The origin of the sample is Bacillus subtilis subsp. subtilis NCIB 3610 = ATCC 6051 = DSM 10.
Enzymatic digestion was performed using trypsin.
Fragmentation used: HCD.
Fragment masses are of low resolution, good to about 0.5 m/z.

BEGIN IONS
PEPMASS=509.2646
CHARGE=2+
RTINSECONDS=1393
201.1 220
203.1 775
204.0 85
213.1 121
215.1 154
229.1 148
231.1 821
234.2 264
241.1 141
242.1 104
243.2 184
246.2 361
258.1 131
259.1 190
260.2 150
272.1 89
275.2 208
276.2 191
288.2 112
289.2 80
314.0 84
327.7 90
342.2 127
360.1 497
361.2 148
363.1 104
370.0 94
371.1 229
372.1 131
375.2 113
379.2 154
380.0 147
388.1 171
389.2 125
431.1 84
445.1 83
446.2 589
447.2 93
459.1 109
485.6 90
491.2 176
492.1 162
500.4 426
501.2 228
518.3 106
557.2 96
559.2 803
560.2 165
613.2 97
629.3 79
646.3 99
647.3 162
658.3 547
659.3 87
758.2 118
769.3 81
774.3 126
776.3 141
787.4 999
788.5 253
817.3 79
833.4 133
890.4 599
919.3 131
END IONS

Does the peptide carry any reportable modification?
No, none to report.

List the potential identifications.
TEEVIAEAR
Confidence: confident

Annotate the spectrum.
246.2 = y(2), 375.2 = y(3), 446.2 = y(4), 559.2 = y(5), 658.3 = y(6), 787.4 = y(7), 231.1 = b(2), 360.1 = b(3), 459.1 = b(4), 229.1 = y(2)-NH3, 213.1 = b(2)-H2O, 342.2 = b(3)-H2O, 203.1 = a(2), 500.4 = parent-H2O 2+, 361.2 = b(3) isotope, 447.2 = y(4) isotope, 560.2 = y(5) isotope, 659.3 = y(6) isotope, 788.5 = y(7) isotope

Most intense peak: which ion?
At m/z 787.4: y(7), corresponding to the last 7 residues (EVIAEAR), charge 1+.